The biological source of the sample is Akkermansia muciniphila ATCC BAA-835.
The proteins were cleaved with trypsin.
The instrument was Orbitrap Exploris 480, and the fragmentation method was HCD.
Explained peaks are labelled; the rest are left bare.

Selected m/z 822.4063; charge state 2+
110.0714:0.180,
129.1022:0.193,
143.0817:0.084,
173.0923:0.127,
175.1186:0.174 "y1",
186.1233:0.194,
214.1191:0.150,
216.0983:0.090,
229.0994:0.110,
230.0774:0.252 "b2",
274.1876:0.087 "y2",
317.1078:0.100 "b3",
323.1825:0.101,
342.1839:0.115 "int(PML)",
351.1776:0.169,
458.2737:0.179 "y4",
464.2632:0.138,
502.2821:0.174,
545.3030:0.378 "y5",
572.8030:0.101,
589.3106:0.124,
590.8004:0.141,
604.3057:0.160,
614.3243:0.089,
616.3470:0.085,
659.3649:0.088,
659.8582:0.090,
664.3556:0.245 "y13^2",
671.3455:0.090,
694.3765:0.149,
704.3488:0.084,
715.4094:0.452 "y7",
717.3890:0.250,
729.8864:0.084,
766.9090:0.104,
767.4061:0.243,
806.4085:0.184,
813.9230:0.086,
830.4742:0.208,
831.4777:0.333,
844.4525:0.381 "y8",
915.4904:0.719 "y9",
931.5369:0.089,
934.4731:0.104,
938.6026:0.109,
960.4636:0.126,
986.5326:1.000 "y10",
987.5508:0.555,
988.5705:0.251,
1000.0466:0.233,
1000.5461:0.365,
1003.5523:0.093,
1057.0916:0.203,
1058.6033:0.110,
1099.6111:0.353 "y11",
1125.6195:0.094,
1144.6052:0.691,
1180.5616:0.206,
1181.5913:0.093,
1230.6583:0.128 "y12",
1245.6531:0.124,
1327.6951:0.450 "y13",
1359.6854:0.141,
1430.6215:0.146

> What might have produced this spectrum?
{"NDSPMLAAEGISPSVR": "almost certain"}
Another precursor seems to contribute: TAINTPIQGTAADMIK (2+), giving b2 173.0923, y8 806.4085, y9 934.4731, y11 1144.6052, y12 1245.6531, y13 1359.6854